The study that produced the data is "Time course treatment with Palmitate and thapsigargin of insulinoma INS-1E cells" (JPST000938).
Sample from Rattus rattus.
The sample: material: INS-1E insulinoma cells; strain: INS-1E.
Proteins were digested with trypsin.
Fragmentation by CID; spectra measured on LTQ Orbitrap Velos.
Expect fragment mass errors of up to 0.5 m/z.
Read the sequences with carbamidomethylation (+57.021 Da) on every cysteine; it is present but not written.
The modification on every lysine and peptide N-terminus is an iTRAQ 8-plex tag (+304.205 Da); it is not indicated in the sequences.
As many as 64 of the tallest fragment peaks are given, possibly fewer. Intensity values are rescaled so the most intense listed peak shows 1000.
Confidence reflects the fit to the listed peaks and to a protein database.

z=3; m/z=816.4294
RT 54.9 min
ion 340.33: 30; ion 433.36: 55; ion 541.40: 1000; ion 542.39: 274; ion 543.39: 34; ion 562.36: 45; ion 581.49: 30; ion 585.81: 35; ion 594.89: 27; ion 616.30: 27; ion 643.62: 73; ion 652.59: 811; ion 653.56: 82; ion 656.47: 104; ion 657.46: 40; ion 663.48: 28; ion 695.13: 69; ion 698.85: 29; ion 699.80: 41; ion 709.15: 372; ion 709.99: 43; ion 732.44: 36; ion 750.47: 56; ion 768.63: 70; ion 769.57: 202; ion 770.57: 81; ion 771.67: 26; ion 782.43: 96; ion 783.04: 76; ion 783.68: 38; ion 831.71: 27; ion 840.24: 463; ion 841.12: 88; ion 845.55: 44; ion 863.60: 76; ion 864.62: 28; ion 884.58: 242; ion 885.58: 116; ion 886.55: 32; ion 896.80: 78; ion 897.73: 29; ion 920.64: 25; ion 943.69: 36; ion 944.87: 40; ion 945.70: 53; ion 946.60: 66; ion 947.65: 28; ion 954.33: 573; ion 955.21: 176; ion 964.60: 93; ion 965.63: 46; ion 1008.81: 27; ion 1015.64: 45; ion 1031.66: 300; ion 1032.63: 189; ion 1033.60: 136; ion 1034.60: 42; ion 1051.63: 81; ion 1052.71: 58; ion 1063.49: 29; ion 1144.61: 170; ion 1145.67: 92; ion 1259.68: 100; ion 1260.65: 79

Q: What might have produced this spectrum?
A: QETSLTSHDLFDIDPVVAR
Est. probability: 0.99

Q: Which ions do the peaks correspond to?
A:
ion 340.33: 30 [none]; ion 433.36: 55 [b1]; ion 541.40: 1000 [y5]; ion 542.39: 274 [y5 13C]; ion 543.39: 34 [none]; ion 562.36: 45 [b2]; ion 581.49: 30 [none]; ion 585.81: 35 [none]; ion 594.89: 27 [b8++]; ion 616.30: 27 [none]; ion 643.62: 73 [none]; ion 652.59: 811 [b9++]; ion 653.56: 82 [none]; ion 656.47: 104 [y6]; ion 657.46: 40 [y6 13C]; ion 663.48: 28 [b3]; ion 695.13: 69 [none]; ion 698.85: 29 [y12++]; ion 699.80: 41 [none]; ion 709.15: 372 [b10++]; ion 709.99: 43 [none]; ion 732.44: 36 [b4-H2O]; ion 750.47: 56 [b4]; ion 768.63: 70 [none]; ion 769.57: 202 [y7]; ion 770.57: 81 [y7 13C]; ion 771.67: 26 [none]; ion 782.43: 96 [b11++]; ion 783.04: 76 [none]; ion 783.68: 38 [none]; ion 831.71: 27 [none]; ion 840.24: 463 [b12++]; ion 841.12: 88 [none]; ion 845.55: 44 [b5-H2O]; ion 863.60: 76 [b5]; ion 864.62: 28 [b5 13C]; ion 884.58: 242 [y8]; ion 885.58: 116 [y8 13C]; ion 886.55: 32 [none]; ion 896.80: 78 [none]; ion 897.73: 29 [none]; ion 920.64: 25 [none]; ion 943.69: 36 [y17++]; ion 944.87: 40 [none]; ion 945.70: 53 [none]; ion 946.60: 66 [b6-H2O]; ion 947.65: 28 [none]; ion 954.33: 573 [b14++]; ion 955.21: 176 [none]; ion 964.60: 93 [b6]; ion 965.63: 46 [b6 13C]; ion 1008.81: 27 [none]; ion 1015.64: 45 [none]; ion 1031.66: 300 [y9]; ion 1032.63: 189 [y9 13C]; ion 1033.60: 136 [none]; ion 1034.60: 42 [none]; ion 1051.63: 81 [b7]; ion 1052.71: 58 [b7 13C]; ion 1063.49: 29 [none]; ion 1144.61: 170 [y10]; ion 1145.67: 92 [y10 13C]; ion 1259.68: 100 [y11]; ion 1260.65: 79 [y11 13C]